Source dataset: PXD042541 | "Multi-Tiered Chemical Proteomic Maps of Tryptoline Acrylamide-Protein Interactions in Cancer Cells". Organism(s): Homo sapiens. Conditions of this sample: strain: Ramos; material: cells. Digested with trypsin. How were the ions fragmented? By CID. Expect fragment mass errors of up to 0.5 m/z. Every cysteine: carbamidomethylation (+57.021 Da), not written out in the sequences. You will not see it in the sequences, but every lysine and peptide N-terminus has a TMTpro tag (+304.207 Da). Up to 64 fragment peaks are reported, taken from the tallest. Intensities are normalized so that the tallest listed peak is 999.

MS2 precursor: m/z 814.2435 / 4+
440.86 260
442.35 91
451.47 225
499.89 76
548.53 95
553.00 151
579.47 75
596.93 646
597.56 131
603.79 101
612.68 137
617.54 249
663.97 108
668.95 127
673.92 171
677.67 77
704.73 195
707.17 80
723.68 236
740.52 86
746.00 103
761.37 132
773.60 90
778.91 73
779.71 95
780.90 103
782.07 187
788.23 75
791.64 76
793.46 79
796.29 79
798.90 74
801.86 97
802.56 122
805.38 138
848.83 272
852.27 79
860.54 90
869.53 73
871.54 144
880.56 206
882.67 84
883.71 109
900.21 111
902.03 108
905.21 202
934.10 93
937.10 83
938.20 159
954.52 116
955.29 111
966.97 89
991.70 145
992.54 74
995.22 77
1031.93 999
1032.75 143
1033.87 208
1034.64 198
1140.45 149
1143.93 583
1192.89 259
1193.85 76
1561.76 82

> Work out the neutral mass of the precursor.
The m/z less the proton mass (1.00728), all multiplied by 4, is 3252.945 Da.

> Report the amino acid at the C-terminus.
K, lysine.

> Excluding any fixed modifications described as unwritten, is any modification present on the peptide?
The answer is no.

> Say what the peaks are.
1031.93 -> b13²⁺, 596.93 -> y5²⁺, 848.83 -> y7²⁺, 1192.89 -> y5, 723.68 -> b10²⁺, 451.47 -> y1, 905.21 -> y8²⁺, 673.92 -> b9²⁺, 991.70 -> b6, 883.71 -> y2, 548.53 -> y4²⁺, 860.54 -> y15³⁺, 1193.85 -> y5 iso1, 499.89 -> y3²⁺, 992.54 -> b6 iso1

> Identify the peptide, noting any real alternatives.
EIEGEEIEIVLAKPPDKK
P(correct): 0.99
Alternative assignments: -

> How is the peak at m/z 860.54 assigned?
m/z 860.54 is due to y15³⁺, that is, the last 15 residues (GEEIEIVLAKPPDKK), charge 3+.